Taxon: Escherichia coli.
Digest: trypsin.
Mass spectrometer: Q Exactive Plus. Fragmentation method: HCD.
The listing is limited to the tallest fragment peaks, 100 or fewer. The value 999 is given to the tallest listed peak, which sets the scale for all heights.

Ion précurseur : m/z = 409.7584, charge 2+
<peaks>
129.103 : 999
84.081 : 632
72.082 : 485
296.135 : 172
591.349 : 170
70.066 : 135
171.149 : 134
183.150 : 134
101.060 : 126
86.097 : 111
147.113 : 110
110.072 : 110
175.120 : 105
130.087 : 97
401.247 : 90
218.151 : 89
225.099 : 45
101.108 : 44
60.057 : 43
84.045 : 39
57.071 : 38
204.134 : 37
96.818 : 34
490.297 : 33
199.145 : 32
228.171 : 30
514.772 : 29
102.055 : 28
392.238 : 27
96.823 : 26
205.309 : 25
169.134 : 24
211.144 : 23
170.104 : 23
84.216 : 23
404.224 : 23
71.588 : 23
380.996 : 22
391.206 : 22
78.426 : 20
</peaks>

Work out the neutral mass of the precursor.
817.502 Da. Working: subtract the proton mass 1.00728 from the m/z, then multiply by 2.

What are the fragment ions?
175.120 -> y1, 490.297 -> y4, 591.349 -> y5, 228.171 -> b2, 211.144 -> b2-17, 101.108 -> a1, 401.247 -> p-17^2, 72.082 -> immonium V, 84.081 -> immonium K-17, 86.097 -> immonium L/I

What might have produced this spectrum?
KVTTLTR
Probability: 90%

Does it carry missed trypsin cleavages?
The peptide has 1, after K1.